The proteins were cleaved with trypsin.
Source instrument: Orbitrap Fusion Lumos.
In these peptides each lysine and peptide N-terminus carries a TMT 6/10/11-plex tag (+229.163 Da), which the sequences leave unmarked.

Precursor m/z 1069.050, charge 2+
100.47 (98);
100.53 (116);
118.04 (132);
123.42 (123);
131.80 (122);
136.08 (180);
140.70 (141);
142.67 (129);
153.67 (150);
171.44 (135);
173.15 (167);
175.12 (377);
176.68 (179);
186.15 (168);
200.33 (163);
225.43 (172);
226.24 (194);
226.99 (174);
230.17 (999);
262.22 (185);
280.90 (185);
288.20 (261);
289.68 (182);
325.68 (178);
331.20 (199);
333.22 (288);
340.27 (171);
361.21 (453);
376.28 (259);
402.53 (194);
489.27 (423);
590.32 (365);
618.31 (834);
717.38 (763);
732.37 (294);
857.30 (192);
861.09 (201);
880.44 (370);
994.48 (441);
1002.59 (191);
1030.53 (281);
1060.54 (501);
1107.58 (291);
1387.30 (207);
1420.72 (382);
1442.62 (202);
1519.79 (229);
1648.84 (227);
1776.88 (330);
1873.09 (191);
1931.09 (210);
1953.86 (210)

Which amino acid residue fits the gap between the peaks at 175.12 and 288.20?
It works out to 113.08, which fits leucine or isoleucine (L/I) (residue mass 113.08).

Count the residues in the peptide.
16 residues.

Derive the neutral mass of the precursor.
Result 2136.085 Da; calc: (m/z − 1.00728) × 2.

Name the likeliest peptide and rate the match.
MQEVYNLNAINNSEIR [0.99]

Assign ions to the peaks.
y1 = 175.12, y2 = 288.20, y6 = 732.37, y9 = 1030.53, y12 = 1420.72, y14 = 1648.84, y15 = 1776.88, b1 = 361.21, b2 = 489.27, b3 = 618.31, b4 = 717.38, b5 = 880.44, b6 = 994.48, b7 = 1107.58, b11 = 1519.79, a1 = 333.22, a3 = 590.32, precursor-NH3++ = 1060.54, immonium Y = 136.08, tag ion = 230.17